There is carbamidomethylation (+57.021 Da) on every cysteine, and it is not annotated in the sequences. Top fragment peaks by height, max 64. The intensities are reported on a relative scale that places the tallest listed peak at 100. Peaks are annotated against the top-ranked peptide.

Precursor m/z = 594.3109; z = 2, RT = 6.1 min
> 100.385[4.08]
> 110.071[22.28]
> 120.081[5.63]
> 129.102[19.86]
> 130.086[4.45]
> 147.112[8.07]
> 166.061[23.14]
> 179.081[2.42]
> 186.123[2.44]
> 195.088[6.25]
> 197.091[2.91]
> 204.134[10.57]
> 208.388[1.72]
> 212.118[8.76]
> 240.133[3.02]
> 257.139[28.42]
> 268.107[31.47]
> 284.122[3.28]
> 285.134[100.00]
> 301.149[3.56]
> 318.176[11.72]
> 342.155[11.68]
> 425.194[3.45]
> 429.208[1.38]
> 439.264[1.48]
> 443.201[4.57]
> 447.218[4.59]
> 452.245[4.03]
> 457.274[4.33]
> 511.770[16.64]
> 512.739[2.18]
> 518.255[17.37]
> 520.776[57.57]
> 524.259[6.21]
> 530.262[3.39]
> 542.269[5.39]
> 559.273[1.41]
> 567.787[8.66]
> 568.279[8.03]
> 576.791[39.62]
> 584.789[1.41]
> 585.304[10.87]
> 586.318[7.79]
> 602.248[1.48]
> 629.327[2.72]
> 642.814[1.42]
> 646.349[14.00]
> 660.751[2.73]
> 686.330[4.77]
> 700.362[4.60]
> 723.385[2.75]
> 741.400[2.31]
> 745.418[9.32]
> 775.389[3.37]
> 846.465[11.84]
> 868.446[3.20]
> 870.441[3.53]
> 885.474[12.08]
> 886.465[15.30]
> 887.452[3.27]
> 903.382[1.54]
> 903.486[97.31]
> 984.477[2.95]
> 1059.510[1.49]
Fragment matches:
- 147.11: y1 +K
- 204.13: y2 +G
- 318.18: y3 +N
- 447.22: y4 +E
- 518.26: y5 +A
- 646.35: y6 +K
- 745.42: y7 +V
- 846.47: y8 +T
- 903.49: y9 +G
- 452.25: y9^2
- 520.78: y10^2 +H
- 285.13: b2 +FH
- 342.16: b3 +G
- 443.20: b4 +T
- 542.27: b5 +V
- 741.40: b7 +KA
- 870.44: b8 +E
- 984.48: b9 +N
- 129.10: y1-H2O
- 130.09: y1-NH3
- 186.12: y2-H2O
- 301.15: y3-NH3
- 429.21: y4-H2O
- 629.33: y6-NH3
- 885.47: y9-H2O
- 886.47: y9-NH3
- 511.77: y10-H2O^2
- 425.19: b4-H2O
- 524.26: b5-H2O
- 723.39: b7-H2O
- 512.74: b10-NH3^2
- 257.14: a2
- 585.30: parent-H2O^2
- 195.09: int. HG
- 110.07: immonium H
- 120.08: immonium F
First choice: FHGTVKAENGK, probability 99%
Formula: C52H82N16O16 | Precursor mass error: -1.9 ppm | Explained intensity: 75% | Cleavages seen: 10 of 10 | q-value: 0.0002

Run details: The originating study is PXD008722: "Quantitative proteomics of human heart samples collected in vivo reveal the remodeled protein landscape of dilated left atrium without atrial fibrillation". The biological source of the sample is Homo sapiens. Digestion: trypsin. The instrument was Q Exactive, and the fragmentation method was HCD.